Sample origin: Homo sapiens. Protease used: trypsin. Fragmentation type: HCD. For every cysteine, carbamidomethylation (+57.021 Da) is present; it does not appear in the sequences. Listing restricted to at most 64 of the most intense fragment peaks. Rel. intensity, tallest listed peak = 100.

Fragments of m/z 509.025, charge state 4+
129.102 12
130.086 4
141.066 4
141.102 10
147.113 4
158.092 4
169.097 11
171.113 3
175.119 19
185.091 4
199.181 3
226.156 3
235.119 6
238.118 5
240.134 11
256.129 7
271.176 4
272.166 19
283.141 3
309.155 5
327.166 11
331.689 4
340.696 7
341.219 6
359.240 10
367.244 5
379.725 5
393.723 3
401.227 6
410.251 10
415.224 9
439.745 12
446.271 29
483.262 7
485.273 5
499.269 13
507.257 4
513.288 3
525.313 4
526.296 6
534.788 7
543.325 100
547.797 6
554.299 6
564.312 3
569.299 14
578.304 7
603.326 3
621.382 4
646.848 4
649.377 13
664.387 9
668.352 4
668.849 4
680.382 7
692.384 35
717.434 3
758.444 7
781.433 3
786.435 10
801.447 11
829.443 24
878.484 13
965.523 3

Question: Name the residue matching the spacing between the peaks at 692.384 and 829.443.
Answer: Between the peaks lies a gap of 137.059, matching histidine (H), for which the residue mass is 137.059.

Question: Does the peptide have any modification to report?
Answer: Yep: carbamylation on the N-terminus.

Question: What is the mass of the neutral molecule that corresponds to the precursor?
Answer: First m/z − 1.00728, then × 4: 2032.071 Da.

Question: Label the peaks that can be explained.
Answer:
- y1, 175.119
- y3, 359.240
- y4, 446.271
- y5, 543.325
- y5 2+, 272.166
- y6, 680.382
- y6 2+, 340.696
- y7, 781.433
- y8, 878.484
- y8 2+, 439.745
- y9, 965.523
- y9 2+, 483.262
- y11 2+, 554.299
- b1, 141.066
- b3, 410.251
- b6, 692.384
- b7, 829.443
- b7 2+, 415.224
- b9 2+, 499.269
- b10 2+, 534.788
- b11 2+, 578.304
- y1-NH3, 158.092
- y2-NH3, 271.176
- y5-H2O, 525.313
- y5-NH3, 526.296
- y6-H2O 2+, 331.689
- b11-H2O 2+, 569.299
- b13-H2O 2+, 668.352
- a2, 226.156
- a6, 664.387
- a7, 801.447
- internal-PA-CO, 141.102
- internal-PA, 169.097
- internal-SP, 185.091
- internal-HP, 235.119
- internal-ASP-H2O, 238.118
- internal-PAA, 240.134
- internal-ASP, 256.129
- internal-PGQ, 283.141
- internal-PAAS, 327.166
- internal-IRP, 367.244
- b13-H2O 2+ isotope, 668.849

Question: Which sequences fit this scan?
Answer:
1. (carb)-PIRPGQHPAASPTHPSAIR, 0.99

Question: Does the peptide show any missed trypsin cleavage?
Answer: Zero.